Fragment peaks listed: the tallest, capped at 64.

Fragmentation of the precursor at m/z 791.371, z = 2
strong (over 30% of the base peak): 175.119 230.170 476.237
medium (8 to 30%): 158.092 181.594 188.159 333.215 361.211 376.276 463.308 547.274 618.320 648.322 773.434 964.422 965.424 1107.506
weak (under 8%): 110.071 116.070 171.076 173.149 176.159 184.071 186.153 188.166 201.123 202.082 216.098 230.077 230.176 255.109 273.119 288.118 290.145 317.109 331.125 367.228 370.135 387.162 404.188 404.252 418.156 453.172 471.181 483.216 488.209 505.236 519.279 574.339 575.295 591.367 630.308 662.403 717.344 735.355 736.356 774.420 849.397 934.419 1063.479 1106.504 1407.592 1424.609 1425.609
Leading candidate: [TMT6plex]-MDATSNDITNDR (confidence 99%)
Calculated monoisotopic mass: 1580.7303 Da
Explained intensity: 67%
Backbone bonds with an ion: 11 of 11
Precursor neutral mass: 1580.727 Da
Residues whose order the peaks leave open: none
Ions assigned:
y1-NH3 158.092
y1 175.119
int(SN-H2O) 184.071
int(SN) 202.082
int(TN) 216.098
int(ND) 230.077
cleaved tag 230.170
y2-NH3 273.119
int(DAT) 288.118
y2 290.145
int(SND) 317.109
int(TND) 331.125
a1 333.215
b1 361.211
y3-NH3 387.162
y3 404.188
int(TSND) 418.156
b2 476.237
y4-NH3 488.209
y4 505.236
a3 519.279
b3 547.274
y5 618.320
b4-H2O 630.308
b4 648.322
b5-H2O 717.344
b5 735.355
b6 849.397
y8 934.419
b7 964.422
b7 13C 965.424
y10 1106.504

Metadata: The biological source of the sample is Sus scrofa domesticus. The sample: material: lung tissue; tmt mix: control and hydrogen sulfide inhalation lung samples; fraction: fraction 4. The proteins were cleaved with trypsin. Mass spectrometer Orbitrap Fusion Lumos, fragmentation HCD.